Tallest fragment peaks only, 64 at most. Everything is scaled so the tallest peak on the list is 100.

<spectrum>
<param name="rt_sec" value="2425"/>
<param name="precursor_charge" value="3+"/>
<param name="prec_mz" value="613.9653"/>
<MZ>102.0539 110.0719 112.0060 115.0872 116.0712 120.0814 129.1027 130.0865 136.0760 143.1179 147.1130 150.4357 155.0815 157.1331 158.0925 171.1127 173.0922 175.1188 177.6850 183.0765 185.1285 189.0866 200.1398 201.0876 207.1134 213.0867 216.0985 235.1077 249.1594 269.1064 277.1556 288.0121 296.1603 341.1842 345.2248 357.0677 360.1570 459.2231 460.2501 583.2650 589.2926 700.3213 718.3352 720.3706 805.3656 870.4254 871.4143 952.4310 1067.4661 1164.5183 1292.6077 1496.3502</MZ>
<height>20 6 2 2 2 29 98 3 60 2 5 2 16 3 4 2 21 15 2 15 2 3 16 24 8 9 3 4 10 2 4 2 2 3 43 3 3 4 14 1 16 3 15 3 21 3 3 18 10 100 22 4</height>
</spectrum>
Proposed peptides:
1) EAIYAKPDFSEEDGIR (high)
Calculated monoisotopic mass: 1838.8687 Da
Intensity explained: 77%
Backbone bonds with an ion: 11 of 15
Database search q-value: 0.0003
Protein: Probable ATP-binding protein YbiT (TPE_1944, S6A0Y1)
Residues: 100-115
Stretches of unproven order: E1-A2, I3-A5, G14-I15
Ion assignments: a1 at 102.0539 | F immonium at 120.0814 | Y immonium at 136.0760 | int(GI-28) at 143.1179 | int(AI-28) at 157.1331 | y1-17 at 158.0925 | int(GI) at 171.1127 | a2 at 173.0922 | y1 at 175.1188 | b2-18 at 183.0765 | int(AI) at 185.1285 | int(AK) at 200.1398 | b2 at 201.0876 | int(YA-28) at 207.1134 | int(PD) at 213.0867 | int(YA) at 235.1077 | int(IY-28) at 249.1594 | int(IY) at 277.1556 | b3-18 at 296.1603 | int(KPD) at 341.1842 | y3 at 345.2248 | int(PDF) at 360.1570 | b4-18 at 459.2231 | y4 at 460.2501 | y5 at 589.2926 | y6-18 at 700.3213 | y6 at 718.3352 | y7 at 805.3656 | b8-18 at 870.4254 | b8-17 at 871.4143 | y8 at 952.4310 | y9 at 1067.4661 | y10 at 1164.5183 | y11 at 1292.6077

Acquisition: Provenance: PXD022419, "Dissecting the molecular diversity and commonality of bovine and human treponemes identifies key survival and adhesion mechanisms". Sample conditions: organism: Treponema pedis; material: cell pellet. The protease used was trypsin. The spectra were recorded on Q Exactive.